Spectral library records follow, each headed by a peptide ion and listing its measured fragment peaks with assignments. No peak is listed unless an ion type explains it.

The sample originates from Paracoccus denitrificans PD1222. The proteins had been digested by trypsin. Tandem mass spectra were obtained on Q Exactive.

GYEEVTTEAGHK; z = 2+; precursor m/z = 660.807
102.06 | 9 Imm-E
110.07 | 5 Imm-H
130.09 | 3 y1-NH3
136.08 | 32 Imm-Y
147.11 | 5 y1
193.10 | 100 a2
201.12 | 4 int. VT
221.09 | 59 b2
231.10 | 5 int. TE
241.08 | 7 int. EE-H2O
259.09 | 27 int. EE
266.16 | 3 y2-H2O
284.17 | 9 y2
293.11 | 3 int. YE
340.15 | 4 int. EEV-H2O
341.19 | 11 y3
350.14 | 21 b3
358.16 | 5 int. EEV
412.23 | 14 y4
422.16 | 3 int. YEE
451.18 | 5 a4
479.18 | 15 b4
541.27 | 9 y5
541.76 | 5 y10-H2O 2+
550.77 | 3 y10 2+
642.32 | 19 y6
725.36 | 7 y7-H2O
743.37 | 62 y7
824.42 | 3 y8-H2O
842.44 | 30 y8
953.47 | 4 y9-H2O
971.48 | 22 y9
1100.52 | 13 y10
Reliability: secure, 99%

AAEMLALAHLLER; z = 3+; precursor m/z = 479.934
102.06 | 33 Imm-E
104.05 | 8 Imm-M
110.07 | 10 Imm-H
115.09 | 100 a2
143.08 | 85 b2
157.13 | 13 int. LA-CO
173.09 | 14 int. AE-CO
175.12 | 24 y1
185.13 | 32 int. LA
201.09 | 11 int. AE
217.14 | 27 int. ML-CO
233.10 | 27 int. EM-CO
245.13 | 10 int. ML
261.09 | 15 int. EM
272.13 | 26 b3
316.17 | 12 int. MLA
322.19 | 9 int. LAH
334.20 | 14 y5 2+
426.26 | 15 y7 2+
461.78 | 40 y8 2+
530.33 | 32 y4
583.84 | 9 y10 2+
667.39 | 42 y5
738.43 | 54 y6
851.51 | 29 y7
922.55 | 33 y8
Reliability: secure, 99%

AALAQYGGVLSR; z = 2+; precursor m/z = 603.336
84.05 | 5 Imm-Q-NH3
86.10 | 100 Imm-L/I
101.07 | 11 Imm-Q
115.09 | 14 a2
136.08 | 4 Imm-Y
143.08 | 32 b2
157.13 | 8 int. AL-CO
175.12 | 12 y1
185.13 | 13 int. AL
200.10 | 11 int. AQ
214.12 | 5 int. GGV
256.17 | 54 b3
262.15 | 8 y2
299.21 | 5 a4
313.19 | 7 int. LAQ
327.20 | 17 b4
358.21 | 9 y3-NH3
375.24 | 9 y3
431.23 | 10 y8-H2O 2+
531.32 | 8 y5
588.35 | 48 y6
751.41 | 59 y7
862.45 | 9 y8-NH3
879.47 | 38 y8
950.50 | 34 y9
Reliability: secure, 99%